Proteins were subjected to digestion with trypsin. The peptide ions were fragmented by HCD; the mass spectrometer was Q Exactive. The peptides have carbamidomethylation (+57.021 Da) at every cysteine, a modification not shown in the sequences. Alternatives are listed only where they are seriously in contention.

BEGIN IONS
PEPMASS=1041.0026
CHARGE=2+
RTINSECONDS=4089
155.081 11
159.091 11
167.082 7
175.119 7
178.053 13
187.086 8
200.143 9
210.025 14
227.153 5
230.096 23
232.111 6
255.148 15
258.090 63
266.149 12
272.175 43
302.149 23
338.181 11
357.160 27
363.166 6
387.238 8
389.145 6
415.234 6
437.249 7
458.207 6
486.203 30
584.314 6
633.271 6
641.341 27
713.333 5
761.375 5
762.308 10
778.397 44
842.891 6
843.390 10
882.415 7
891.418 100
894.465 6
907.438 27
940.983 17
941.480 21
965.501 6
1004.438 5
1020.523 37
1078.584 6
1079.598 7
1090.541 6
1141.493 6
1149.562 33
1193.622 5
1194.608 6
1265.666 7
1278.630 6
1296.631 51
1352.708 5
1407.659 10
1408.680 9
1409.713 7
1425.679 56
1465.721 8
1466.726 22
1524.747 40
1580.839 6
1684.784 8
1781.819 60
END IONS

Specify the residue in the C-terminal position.
That is arginine (R).

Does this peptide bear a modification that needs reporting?
No, nothing to report.

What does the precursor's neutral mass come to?
M = (m/z − 1.00728) × 2 = 2079.991 Da.

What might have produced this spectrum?
WIPCVEFELEHGFVYR, probability 99%

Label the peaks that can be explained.
* 159.091 = W immonium
* 175.119 = y1
* 230.096 = int PC-CO
* 258.090 = int PC
* 272.175 = a2
* 338.181 = y2
* 357.160 = int PCV
* 389.145 = int CVE
* 437.249 = y3
* 486.203 = int PCVE
* 584.314 = y4
* 633.271 = int PCVEF
* 641.341 = y5
* 713.333 = y11 2+
* 761.375 = y6-NH3
* 762.308 = int PCVEFE
* 778.397 = y6
* 842.891 = y13 2+
* 843.390 = y13 2+ isotope
* 882.415 = y14-H2O 2+
* 891.418 = y14 2+
* 907.438 = y7
* 1020.523 = y8
* 1149.562 = y9
* 1278.630 = y10-H2O
* 1296.631 = y10
* 1407.659 = y11-H2O
* 1425.679 = y11
* 1524.747 = y12
* 1684.784 = y13
* 1781.819 = y14

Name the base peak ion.
mz=891.418; ion=y14 2+; description=the last 14 residues (PCVEFELEHGFVYR), charge 2+

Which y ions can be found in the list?
y1, y2, y3, y4, y5, y6, y7, y8, y9, y10, y11, y12, y13 and y14.

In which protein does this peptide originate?
Ribulose bisphosphate carboxylase small subunit 2B, chloroplastic (RBCS-2B, P10797), residues 93 to 108; number of other genes with the same peptide: 4.